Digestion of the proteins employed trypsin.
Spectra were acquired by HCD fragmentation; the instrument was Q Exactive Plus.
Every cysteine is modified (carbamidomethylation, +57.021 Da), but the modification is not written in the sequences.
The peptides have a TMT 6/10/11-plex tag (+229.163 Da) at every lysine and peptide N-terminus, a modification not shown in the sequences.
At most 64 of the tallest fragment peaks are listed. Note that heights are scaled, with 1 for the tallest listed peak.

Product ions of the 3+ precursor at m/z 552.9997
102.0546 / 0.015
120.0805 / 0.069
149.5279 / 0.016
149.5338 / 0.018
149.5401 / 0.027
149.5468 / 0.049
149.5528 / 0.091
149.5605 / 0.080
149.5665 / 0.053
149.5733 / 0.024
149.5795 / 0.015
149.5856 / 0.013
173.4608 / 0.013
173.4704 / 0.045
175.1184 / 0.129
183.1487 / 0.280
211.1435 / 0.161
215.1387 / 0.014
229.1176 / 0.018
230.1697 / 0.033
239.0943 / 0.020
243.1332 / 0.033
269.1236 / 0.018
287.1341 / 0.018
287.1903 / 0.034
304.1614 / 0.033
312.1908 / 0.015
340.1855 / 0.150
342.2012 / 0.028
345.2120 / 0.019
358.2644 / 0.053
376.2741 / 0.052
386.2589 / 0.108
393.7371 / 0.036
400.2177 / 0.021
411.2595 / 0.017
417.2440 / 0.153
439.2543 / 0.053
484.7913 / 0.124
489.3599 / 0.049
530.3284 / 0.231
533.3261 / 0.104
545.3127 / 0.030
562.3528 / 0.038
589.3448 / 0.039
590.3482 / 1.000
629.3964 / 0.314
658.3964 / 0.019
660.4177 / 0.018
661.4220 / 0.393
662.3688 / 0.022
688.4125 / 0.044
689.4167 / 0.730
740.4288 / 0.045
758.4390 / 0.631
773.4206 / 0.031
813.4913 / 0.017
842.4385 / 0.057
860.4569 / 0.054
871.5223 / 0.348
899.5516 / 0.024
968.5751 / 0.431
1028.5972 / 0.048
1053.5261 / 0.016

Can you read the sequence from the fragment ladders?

A neutral mass of 1655.977 Da follows from the precursor at m/z 552.9997 with charge 3+.

Reading the y ions from the C-terminus, with water plus a proton (19.018) as the start:
y1 175.1184: +156.1006 = R
y2 304.1614: +129.0430 = E
y3 417.2440: +113.0826 = L/I
y4 530.3284: +113.0844 = L/I
y5 629.3964: +99.0680 = V
y6 758.4390: +129.0426 = E
y7 871.5223: +113.0833 = L/I
y8 968.5751: +97.0528 = P
From the last y ion to the intact peptide (MH+): 688.41 = a gap (residues unknown)

We read the b series from the N-terminus, starting from a proton (1.007):
b1 287.1903: +286.1830 = G with the terminal +229.16
b2 386.2589: +99.0686 = V
b3 533.3261: +147.0672 = F
b4 590.3482: +57.0221 = G
b5 689.4167: +99.0685 = V
b7 899.5516: +210.1349 = a gap that fits L/I + P (order open)
b8 1028.5972: +129.0456 = E

This spectrum was matched to GVFGVPLEVIIER, which has a computed mass of 1655.981 Da. The mass differences alone cannot distinguish L from I.

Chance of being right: 0.99
Interpreted peaks:
102.05 imm(E)
120.08 imm(F)
175.12 y1
183.15 internal-PL-CO
211.14 internal-PL
215.14 internal-LE-CO
229.12 internal-EV
230.17 whole tag
243.13 internal-LE
287.13 y2-NH3
287.19 b1
304.16 y2
340.19 internal-PLE
342.20 internal-LEV
358.26 a2
386.26 b2
400.22 y3-NH3
417.24 y3
439.25 internal-VPLE
484.79 y8^2+
530.33 y4
533.33 b3
562.35 a4
590.35 b4
629.40 y5
661.42 a5
689.42 b5
740.43 y6-H2O
758.44 y6
871.52 y7
899.55 b7
968.58 y8
1028.60 b8